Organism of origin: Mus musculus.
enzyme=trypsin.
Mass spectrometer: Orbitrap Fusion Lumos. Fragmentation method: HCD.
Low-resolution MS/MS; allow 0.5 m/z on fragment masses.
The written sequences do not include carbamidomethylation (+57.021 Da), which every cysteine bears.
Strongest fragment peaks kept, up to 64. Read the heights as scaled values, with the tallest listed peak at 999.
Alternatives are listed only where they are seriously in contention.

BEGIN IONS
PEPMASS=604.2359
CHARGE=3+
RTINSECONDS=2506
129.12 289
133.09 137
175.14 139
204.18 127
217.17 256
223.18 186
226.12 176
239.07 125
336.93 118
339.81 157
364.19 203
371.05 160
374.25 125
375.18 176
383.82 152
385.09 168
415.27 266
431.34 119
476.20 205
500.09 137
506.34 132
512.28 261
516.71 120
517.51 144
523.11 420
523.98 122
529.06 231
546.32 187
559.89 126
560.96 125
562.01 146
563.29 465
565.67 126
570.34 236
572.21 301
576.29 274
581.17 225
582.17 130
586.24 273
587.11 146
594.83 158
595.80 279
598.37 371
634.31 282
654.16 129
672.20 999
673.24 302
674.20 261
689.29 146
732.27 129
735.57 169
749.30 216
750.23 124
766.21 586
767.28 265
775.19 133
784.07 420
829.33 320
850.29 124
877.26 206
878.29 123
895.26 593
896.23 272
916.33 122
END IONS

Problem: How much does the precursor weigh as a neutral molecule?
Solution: Take the m/z, subtract 1.00728, multiply what remains by 3, and you get 1809.686 Da.

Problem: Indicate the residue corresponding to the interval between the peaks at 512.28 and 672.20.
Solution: The observed gap, 159.92, agrees with the residue mass of cysteine (C) with carbamidomethylation, 160.03.

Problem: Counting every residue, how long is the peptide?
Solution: The peptide is 15 residues long.

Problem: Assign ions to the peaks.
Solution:
ion	m/z
y2 +GK	204.18
y3 +C	364.19
y6 +CNQ	766.21
y6++	383.82
y7 +E	895.26
y9++ +PF	570.34
b2 +TH	239.07
b5 +TGD	512.28
b6 +C	672.20
b7++ +P	385.09
b8 +F	916.33
b9++ +E	523.11
b6-H2O	654.16
precursor-H2O+++	598.37
b6 iso1	673.24
y6 iso1	767.28
y7 iso1	896.23

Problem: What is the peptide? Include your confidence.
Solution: THTGDCPFECNQCGK
Assignment confidence: secure
Lower-ranked matches: none

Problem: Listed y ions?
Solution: y2, y3, y6, y7 and y9.